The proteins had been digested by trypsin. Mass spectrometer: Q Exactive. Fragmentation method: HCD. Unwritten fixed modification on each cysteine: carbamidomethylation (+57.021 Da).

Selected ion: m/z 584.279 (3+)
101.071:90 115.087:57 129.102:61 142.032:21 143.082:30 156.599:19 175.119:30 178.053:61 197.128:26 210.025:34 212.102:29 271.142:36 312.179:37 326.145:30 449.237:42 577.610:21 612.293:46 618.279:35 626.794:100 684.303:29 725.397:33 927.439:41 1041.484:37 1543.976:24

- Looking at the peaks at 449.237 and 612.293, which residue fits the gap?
  The observed gap, 163.056, agrees with the residue mass of tyrosine (Y), 163.063.

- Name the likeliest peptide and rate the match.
  AAQLDPNNSDIYHHR 99%

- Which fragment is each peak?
  101.07 -> Q immonium, 115.09 -> a2, 143.08 -> b2, 175.12 -> y1, 212.10 -> PN internal, 271.14 -> b3, 312.18 -> y2, 326.15 -> PNN internal, 449.24 -> y3, 612.29 -> y4, 618.28 -> y10-NH3++, 626.79 -> y10++, 684.30 -> y11++, 927.44 -> y7, 1041.48 -> y8

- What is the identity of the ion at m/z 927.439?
  The ion observed at m/z 927.439 is y7. It represents the last 7 residues (SDIYHHR), charge 1+.

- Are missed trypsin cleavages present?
  No, none.

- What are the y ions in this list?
  y1, y2, y3, y4, y7, y8, y10 and y11.

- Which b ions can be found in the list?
  b2 and b3.